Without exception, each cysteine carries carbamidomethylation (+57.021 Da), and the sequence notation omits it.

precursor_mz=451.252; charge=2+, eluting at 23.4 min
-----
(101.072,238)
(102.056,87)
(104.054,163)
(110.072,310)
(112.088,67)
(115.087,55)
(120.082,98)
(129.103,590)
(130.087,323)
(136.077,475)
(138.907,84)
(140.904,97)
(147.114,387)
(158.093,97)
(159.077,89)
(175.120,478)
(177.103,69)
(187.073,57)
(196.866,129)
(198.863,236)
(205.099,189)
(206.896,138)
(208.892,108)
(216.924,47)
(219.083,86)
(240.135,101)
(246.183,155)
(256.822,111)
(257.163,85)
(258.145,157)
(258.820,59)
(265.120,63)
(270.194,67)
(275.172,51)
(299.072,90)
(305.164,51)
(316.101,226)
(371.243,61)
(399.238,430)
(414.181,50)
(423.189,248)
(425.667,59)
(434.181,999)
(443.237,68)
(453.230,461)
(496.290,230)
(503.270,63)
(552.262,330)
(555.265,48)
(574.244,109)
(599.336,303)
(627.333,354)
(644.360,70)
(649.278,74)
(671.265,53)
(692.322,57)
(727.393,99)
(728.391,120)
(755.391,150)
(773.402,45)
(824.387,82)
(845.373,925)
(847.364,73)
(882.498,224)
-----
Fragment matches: 147.114 [y1 +K] | 275.172 [y2 +Q] | 503.270 [y4 +PM] | 270.194 [b2 +RL] | 399.238 [b3 +E] | 496.290 [b4 +P] | 627.333 [b5 +M] | 755.391 [b6 +Q] | 129.103 [y1-H2O] | 130.087 [y1-NH3] | 257.163 [y2-H2O] | 258.145 [y2-NH3] | 240.135 [b4-NH3++] | 305.164 [b5-H2O++] | 371.243 [a3] | 599.336 [a5] | 727.393 [a6] | 101.072 [imm(Q)] | 102.056 [imm(E)] | 104.054 [imm(M)] | 112.088 [imm(R-NH3)]
Putative peptide: RLEPMQK (0.99)
Modifications: none
Theoretical neutral mass: 900.4851 Da
Intensity explained: 35%
Backbone bonds with an ion: 5 of 6
Protein match: Acylglycerone-phosphate reductase (AYR1, A0A1D8PJ12)
Observed mass: 900.489 Da
Stretches of unproven order: R1-L2

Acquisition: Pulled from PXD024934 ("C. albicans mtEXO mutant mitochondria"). The sample comes from Candida albicans. Sample details: material: isolated mitochondria; extract: FASP trypsin digest. The peptides result from digestion with trypsin. Instrument = LTQ Orbitrap Elite; fragmentation = HCD.